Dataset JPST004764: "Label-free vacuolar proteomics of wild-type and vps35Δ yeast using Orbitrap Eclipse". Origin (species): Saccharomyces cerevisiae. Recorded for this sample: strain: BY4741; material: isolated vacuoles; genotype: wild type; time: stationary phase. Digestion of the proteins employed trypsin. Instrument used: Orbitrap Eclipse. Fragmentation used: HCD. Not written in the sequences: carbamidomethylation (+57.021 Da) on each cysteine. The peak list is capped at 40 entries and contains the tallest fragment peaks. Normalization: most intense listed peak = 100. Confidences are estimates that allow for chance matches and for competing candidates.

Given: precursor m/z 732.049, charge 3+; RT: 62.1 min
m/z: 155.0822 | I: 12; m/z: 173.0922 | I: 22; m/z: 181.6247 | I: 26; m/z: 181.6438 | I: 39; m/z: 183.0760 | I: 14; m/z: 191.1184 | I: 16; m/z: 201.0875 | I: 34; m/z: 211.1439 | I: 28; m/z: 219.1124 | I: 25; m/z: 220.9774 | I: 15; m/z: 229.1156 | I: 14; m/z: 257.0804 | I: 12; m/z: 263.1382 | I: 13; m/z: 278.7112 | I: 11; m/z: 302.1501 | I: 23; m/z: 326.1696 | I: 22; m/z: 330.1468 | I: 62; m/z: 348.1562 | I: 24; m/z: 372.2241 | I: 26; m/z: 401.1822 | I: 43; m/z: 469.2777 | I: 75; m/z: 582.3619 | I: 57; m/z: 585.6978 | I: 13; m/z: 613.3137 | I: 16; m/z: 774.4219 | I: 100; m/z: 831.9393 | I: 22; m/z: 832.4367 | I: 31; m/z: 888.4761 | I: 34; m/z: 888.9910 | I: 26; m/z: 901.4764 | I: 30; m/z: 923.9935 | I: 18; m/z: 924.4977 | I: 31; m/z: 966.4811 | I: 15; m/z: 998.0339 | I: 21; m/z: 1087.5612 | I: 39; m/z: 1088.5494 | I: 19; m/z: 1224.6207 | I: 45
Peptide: EAFALDPLIHWGFDLPPQK - high, 99%
PTMs: none; Formula: C106H152N24O27; Theoretical neutral mass: 2193.1259 Da; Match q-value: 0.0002; Protein: Serine/threonine-protein kinase TOR1 (TOR1, P35169); Organism: Saccharomyces cerevisiae; Measured neutral mass: 2193.125 Da
Fragment annotation: a2 at 173.0922, b2-18 at 183.0760, internal-AF-28 at 191.1184, b2 at 201.0875, internal-PL at 211.1439, internal-AF at 219.1124, internal-LDP at 326.1696, b3-18 at 330.1468, b3 at 348.1562, y3 at 372.2241, b4-18 at 401.1822, y4 at 469.2777, y5 at 582.3619, y13^2 at 774.4219, y14^2 at 831.9393, y14^2+i at 832.4367, y15^2 at 888.4761, y8 at 901.4764, y16^2 at 923.9935, y16^2+i at 924.4977, y9 at 1087.5612, y10 at 1224.6207